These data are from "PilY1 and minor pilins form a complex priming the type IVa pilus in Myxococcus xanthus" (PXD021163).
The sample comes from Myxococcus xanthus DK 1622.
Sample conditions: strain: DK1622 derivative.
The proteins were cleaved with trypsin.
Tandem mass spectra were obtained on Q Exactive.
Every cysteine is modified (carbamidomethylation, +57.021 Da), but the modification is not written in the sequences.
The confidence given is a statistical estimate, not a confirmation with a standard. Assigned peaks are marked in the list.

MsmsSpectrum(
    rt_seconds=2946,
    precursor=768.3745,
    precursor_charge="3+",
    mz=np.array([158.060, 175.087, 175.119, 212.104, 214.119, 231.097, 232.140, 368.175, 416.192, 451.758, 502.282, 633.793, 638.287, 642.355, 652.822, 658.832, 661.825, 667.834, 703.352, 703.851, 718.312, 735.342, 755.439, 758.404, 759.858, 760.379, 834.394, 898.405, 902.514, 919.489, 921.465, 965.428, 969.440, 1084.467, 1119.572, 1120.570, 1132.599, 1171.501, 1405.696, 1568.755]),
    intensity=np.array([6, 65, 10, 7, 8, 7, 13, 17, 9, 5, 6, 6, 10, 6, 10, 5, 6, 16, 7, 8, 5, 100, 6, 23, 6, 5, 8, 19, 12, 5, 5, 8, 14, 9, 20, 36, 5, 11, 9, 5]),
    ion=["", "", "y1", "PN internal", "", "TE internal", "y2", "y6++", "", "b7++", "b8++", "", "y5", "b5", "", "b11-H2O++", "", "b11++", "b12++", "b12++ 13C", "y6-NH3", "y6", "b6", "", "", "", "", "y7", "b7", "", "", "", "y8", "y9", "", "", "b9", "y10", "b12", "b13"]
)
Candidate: KLREDLFTESDAYPNYEGR
How sure: very likely
Next best: none close
Chemical formula: C101H151N27O35
Calculated monoisotopic mass: 2302.0866 Da
Precursor error: +6.5 ppm
Backbone bonds with an ion: 12 of 18
Source protein: PrkA AAA domain-containing protein (MXAN_4046, Q1D548)
Protein positions: 487-505
Species: Myxococcus xanthus
Residues whose order the peaks leave open: K1-D5, N15-E17